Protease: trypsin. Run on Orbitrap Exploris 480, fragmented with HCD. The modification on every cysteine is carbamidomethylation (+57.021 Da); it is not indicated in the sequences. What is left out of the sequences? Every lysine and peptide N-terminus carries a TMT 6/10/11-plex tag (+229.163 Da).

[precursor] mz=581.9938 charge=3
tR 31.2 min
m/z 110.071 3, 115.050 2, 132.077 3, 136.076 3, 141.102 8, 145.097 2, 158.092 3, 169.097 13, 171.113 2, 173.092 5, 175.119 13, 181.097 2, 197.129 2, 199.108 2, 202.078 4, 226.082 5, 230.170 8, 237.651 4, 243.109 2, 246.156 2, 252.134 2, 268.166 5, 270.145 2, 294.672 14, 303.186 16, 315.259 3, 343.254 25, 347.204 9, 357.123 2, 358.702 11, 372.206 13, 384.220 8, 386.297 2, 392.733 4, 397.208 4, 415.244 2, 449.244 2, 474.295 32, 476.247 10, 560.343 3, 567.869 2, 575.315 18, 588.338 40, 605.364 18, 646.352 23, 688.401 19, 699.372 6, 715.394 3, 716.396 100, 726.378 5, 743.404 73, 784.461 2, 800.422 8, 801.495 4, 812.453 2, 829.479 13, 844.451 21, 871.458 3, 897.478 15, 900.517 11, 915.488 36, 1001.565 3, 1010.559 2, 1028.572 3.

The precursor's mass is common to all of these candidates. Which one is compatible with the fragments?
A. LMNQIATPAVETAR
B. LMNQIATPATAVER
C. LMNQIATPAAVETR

Selected: A, LMNQIATPAVETAR.

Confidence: 0.99
Labelled peaks: 175.119 y1; 246.156 y2; 347.204 y3; 476.247 y4; 575.315 y5; 646.352 y6; 743.404 y7; 372.206 y7^2; 844.451 y8; 915.488 y9; 1028.572 y10; 343.254 b1; 474.295 b2; 588.338 b3; 716.396 b4; 829.479 b5; 900.517 b6; 1001.565 b7; 158.092 y1-NH3; 726.378 y7-NH3; 897.478 y9-H2O; 449.244 y9-H2O^2; 1010.559 y10-H2O; 699.372 b4-NH3; 812.453 b5-NH3; 315.259 a1; 560.343 a3; 688.401 a4; 141.102 int PA-CO; 145.097 int AT-CO; 169.097 int PA; 171.113 int AV; 173.092 int AT; 181.097 int TP-H2O; 199.108 int TP; 243.109 int NQ; 252.134 int ATP-H2O; 268.166 int PAV; 270.145 int ATP; 397.208 int PAVE; 230.170 intact tag